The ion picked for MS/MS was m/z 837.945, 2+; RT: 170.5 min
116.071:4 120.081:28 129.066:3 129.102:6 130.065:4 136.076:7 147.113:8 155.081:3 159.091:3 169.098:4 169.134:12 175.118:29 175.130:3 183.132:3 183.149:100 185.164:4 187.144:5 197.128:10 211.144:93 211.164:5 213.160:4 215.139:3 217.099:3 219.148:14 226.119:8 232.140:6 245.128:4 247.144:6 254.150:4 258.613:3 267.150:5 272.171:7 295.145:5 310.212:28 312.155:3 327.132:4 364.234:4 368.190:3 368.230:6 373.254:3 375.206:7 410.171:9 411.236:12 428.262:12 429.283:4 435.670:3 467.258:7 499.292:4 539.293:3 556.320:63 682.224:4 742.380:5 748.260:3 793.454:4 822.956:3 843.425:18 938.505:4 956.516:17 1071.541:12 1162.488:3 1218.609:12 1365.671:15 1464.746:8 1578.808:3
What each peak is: 175.118 -> y1+, 232.140 -> y2+, 428.262 -> y4+, 499.292 -> y5+, 556.320 -> y6+, 742.380 -> y8+, 843.425 -> y9+, 956.516 -> y10+, 1071.541 -> y11+, 1218.609 -> y12+, 1365.671 -> y13+, 1464.746 -> y14+, 211.144 -> b2+, 310.212 -> b3+, 411.236 -> y4-NH3+, 539.293 -> y6-NH3+, 938.505 -> y10-H2O+, 183.149 -> a2+, 129.066 -> int GA, 169.098 -> int AP, 169.134 -> int PV-CO, 185.164 -> int IV-CO, 187.144 -> int IT-CO, 197.128 -> int PV, 213.160 -> int IV, 215.139 -> int IT, 219.148 -> int VF-CO, 226.119 -> int GAP, 247.144 -> int VF, 254.150 -> int PVG, 267.150 -> int FF-CO, 295.145 -> int FF, 410.171 -> int FFD, 120.081 -> imm F
Possible peptides:
- PIVFFDITADGAPVGR - 99%
Intensity explained: 82%
Bond coverage: 12 of 15
Measured neutral mass: 1673.875 Da
Order taken from the database: P1-I2, A9-D10, P13-V14

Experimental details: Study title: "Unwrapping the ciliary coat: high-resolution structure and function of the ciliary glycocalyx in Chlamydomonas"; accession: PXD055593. In terms of species, the sample is from Chlamydomonas reinhardtii. Sample details: strain: M32; genotype: wild type; material: isolated cilia. Protease: trypsin. Instrument: Q Exactive HF (fragmentation by HCD).